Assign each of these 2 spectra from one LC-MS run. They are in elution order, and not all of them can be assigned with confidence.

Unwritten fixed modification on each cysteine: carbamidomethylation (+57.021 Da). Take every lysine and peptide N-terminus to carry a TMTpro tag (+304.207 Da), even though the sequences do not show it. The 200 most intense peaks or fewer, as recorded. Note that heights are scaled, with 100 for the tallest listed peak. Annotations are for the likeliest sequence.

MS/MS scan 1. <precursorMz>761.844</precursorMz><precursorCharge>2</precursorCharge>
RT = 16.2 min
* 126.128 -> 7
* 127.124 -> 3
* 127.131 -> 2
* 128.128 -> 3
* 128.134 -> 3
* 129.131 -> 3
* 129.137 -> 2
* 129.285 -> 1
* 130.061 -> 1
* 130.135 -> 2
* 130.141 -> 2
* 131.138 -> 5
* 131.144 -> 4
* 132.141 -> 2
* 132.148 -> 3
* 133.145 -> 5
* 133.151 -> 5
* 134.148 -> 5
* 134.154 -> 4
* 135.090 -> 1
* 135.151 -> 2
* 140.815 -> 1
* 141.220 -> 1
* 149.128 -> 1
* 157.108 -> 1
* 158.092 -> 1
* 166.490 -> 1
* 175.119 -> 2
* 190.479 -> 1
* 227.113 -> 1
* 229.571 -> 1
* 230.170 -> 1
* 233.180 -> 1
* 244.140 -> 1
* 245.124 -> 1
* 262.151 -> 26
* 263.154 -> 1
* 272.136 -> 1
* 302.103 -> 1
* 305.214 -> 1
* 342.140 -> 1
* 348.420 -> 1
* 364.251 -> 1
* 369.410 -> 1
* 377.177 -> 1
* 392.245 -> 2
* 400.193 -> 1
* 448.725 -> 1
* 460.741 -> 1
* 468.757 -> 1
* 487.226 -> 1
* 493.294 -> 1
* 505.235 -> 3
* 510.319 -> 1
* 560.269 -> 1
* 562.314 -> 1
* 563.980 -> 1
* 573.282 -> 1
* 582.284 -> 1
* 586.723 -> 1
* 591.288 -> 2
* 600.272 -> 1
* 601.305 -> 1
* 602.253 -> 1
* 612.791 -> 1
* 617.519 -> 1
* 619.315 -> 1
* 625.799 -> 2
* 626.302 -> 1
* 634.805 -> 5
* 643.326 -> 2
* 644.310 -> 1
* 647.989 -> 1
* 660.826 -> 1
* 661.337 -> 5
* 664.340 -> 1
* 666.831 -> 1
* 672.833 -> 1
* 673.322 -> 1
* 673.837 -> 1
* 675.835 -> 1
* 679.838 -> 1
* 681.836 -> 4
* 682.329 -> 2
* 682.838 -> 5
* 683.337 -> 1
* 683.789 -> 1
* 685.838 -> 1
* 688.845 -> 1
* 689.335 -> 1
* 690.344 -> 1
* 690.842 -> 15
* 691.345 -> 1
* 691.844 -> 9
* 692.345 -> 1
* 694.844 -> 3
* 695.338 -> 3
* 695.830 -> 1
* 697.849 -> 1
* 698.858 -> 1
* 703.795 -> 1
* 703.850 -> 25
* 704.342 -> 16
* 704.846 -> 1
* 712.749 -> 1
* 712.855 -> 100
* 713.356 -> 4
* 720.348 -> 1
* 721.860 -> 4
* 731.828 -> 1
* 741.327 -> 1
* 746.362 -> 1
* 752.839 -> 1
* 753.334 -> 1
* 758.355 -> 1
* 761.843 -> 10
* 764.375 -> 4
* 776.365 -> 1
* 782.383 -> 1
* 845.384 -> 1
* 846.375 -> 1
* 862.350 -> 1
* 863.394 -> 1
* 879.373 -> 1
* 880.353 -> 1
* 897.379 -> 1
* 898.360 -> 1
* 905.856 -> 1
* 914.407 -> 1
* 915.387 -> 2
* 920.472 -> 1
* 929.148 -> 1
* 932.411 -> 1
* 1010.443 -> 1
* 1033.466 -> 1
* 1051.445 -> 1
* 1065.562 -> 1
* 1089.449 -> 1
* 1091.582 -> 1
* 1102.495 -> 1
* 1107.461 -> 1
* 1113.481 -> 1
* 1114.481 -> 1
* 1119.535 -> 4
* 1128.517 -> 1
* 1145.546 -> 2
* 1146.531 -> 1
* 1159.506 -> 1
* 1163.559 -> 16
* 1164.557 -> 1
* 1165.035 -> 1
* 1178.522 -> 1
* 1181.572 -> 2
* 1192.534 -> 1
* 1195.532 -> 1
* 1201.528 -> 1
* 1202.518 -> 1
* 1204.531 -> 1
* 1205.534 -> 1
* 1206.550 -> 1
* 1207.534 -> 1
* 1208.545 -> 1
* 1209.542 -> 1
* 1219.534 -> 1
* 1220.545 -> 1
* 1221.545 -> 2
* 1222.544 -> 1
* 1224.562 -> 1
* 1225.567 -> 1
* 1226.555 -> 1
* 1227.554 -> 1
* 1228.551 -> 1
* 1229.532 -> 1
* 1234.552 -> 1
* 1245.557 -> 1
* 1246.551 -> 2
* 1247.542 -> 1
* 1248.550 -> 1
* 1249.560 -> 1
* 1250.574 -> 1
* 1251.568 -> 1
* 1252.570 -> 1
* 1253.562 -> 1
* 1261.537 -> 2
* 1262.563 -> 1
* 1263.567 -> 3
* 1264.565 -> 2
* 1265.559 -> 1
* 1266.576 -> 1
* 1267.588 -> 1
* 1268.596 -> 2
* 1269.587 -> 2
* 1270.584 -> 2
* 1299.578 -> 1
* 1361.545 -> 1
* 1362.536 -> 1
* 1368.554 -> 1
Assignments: y(1) +R 175.12 | y(2) +S 262.15 | y(3) +D 377.18 | y(4) +Q 505.24 | y(5) +R 661.34 | y(6) +D 776.37 | y(7) +S 863.39 | b(1) +S 392.25 | b(2) +T 493.29 | b(5) +S[Phospho]SD 862.35 | b(8) +RQD 1261.54 | y(1)-H2O 157.11 | y(1)-NH3 158.09 | y(2)-H2O 244.14 | y(2)-NH3 245.12 | y(4)-H2O 487.23 | y(5)-H2O 643.33 | y(5)-NH3 644.31 | y(6)-H2O 758.36 | y(7)-H2O 845.38 | y(7)-NH3 846.38 | y(8)-H3PO4 932.41 | y(9)-H3PO4 1033.47 | b(3)-H3PO4 562.31 | b(5)-H3PO4 764.38 | b(6)-H3PO4 920.47 | b(6)-H3PO4²⁺ 460.74 | b(8)-H3PO4 1163.56 | b(8)-H3PO4²⁺ 582.28 | b(9)-H3PO4²⁺ 625.80 | a(1) 364.25 | prec-H3PO4²⁺ 712.86 | prec-H2O²⁺ 752.84 | prec²⁺ 761.84 | int DR 272.14 | int DRQ 400.19 | cleaved tag 305.21 | reporter 126.13 | reporter 127.12 | reporter 127.13 | reporter 128.13 | reporter 128.13 | reporter 129.13 | reporter 129.14 | reporter 130.14 | reporter 130.14 | reporter 131.14 | reporter 131.14 | reporter 132.14 | reporter 132.15 | reporter 133.15 | reporter 133.15 | reporter 134.15 | reporter 134.15 | reporter 135.15 | y(2) iso1 263.15 | b(9)-H3PO4²⁺ iso1 626.30 | prec-H3PO4²⁺ iso1 713.36 | b(8)-H3PO4 iso1 1164.56
Top candidate: STS[Phospho]SDRQDSR
Confidence in the match: 60%
Other contenders: STSS[Phospho]DRQDSR (35%)
Protein match: Zinc finger CCCH domain-containing protein 13 (ZC3H13, Q5T200)

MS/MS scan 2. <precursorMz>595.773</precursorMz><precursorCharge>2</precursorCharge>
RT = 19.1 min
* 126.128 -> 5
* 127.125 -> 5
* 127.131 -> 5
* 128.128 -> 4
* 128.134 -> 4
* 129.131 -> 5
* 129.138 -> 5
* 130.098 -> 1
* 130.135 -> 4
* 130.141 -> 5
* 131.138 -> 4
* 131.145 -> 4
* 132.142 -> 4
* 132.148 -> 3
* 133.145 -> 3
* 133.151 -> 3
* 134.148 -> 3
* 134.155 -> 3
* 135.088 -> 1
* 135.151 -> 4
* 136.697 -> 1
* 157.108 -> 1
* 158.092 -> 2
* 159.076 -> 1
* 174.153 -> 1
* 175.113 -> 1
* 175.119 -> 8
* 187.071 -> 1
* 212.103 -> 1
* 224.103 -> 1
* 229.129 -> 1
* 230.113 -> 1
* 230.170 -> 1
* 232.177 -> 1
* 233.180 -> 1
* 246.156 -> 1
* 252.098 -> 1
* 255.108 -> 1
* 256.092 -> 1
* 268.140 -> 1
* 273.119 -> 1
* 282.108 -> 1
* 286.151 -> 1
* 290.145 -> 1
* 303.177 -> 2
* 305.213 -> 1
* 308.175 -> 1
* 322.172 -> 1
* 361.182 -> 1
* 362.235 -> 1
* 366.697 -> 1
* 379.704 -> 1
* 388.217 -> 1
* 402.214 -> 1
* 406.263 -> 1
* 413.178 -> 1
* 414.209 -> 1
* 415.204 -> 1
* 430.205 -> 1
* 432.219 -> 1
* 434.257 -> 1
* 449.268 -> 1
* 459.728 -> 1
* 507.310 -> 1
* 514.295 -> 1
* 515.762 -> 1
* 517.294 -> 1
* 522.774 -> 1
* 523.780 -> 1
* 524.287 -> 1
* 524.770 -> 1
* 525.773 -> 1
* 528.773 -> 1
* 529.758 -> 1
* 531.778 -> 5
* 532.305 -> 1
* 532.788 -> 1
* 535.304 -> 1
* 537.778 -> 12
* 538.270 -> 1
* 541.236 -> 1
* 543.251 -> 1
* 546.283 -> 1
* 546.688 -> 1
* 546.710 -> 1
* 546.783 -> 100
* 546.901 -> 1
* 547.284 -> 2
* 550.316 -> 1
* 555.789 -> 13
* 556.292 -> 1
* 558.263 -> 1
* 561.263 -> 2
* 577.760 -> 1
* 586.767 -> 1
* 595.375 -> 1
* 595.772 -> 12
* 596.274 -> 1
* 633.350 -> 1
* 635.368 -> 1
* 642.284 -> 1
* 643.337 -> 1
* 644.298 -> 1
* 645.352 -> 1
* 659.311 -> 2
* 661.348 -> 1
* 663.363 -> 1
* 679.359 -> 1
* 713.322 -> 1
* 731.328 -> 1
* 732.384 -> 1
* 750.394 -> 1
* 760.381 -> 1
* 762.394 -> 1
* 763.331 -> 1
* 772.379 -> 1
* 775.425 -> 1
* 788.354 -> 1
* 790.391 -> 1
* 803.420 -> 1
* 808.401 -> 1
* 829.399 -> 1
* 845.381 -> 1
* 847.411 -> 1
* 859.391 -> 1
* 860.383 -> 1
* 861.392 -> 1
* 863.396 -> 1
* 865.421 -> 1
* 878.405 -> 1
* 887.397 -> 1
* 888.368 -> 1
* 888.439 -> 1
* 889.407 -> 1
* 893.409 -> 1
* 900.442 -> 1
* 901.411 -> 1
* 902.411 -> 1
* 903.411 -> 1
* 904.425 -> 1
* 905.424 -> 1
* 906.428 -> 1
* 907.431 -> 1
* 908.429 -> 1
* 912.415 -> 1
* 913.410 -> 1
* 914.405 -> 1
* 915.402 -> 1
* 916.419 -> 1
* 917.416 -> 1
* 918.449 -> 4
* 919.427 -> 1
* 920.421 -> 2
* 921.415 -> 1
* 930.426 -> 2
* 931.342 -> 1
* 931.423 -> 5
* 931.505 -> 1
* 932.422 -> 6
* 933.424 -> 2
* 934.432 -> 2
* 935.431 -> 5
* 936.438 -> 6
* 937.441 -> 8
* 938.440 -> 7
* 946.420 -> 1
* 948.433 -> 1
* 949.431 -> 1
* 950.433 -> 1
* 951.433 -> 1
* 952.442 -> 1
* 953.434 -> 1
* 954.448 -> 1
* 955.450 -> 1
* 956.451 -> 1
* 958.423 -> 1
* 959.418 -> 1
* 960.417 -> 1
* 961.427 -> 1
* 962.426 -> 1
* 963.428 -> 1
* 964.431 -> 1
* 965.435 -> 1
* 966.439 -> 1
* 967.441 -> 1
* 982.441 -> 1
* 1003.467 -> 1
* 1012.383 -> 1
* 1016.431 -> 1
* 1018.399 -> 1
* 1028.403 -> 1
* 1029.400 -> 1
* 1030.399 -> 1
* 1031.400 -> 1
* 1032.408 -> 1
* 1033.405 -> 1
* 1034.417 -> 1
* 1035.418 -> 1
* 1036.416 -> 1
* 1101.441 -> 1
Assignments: y(1) +R 175.12 | y(2) +A 246.16 | y(3) +G 303.18 | y(4) +E 432.22 | y(5) +E 561.26 | b(1) +G 362.24 | b(5) 888.37 | b(7) +GA 1016.43 | y(1)-H2O 157.11 | y(1)-NH3 158.09 | y(2)-NH3 229.13 | y(3)-NH3 286.15 | y(4)-H2O 414.21 | y(5)-H2O 543.25 | y(6)-H2O 644.30 | y(7)-H3PO4 731.33 | b(3)-H3PO4 532.31 | b(4)-H3PO4 661.35 | b(5)-H3PO4 790.39 | b(6)-H3PO4 847.41 | b(7)-H3PO4 918.45 | prec-H3PO4²⁺ 546.78 | prec-H2O²⁺ 586.77 | prec²⁺ 595.77 | int EG-CO 159.08 | int EG 187.07 | cleaved tag 305.21 | reporter 126.13 | reporter 127.13 | reporter 127.13 | reporter 128.13 | reporter 128.13 | reporter 129.13 | reporter 129.14 | reporter 130.14 | reporter 130.14 | reporter 131.14 | reporter 131.15 | reporter 132.14 | reporter 132.15 | reporter 133.15 | reporter 133.15 | reporter 134.15 | reporter 134.16 | reporter 135.15 | prec-H3PO4²⁺ iso1 547.28 | prec²⁺ iso1 596.27
Top candidate: GS[Phospho]TEEGAR
Confidence in the match: 65%
Other contenders: GST[Phospho]EEGAR (35%)
Protein match: Anthrax toxin receptor 2 (ANTXR2, P58335)

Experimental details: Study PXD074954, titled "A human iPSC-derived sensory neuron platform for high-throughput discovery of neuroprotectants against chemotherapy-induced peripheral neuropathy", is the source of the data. The sample derives from Homo sapiens. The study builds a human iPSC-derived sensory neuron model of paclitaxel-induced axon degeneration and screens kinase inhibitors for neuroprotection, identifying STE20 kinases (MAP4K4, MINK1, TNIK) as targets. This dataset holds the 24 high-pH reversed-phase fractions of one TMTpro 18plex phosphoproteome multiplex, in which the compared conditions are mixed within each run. Recorded for this sample: run type: fraction series; extract: Fe-NTA phosphopeptide enrichment; fraction: 17. The peptides come from proteins digested with trypsin. Tandem mass spectra were obtained on Orbitrap Ascend by means of HCD fragmentation.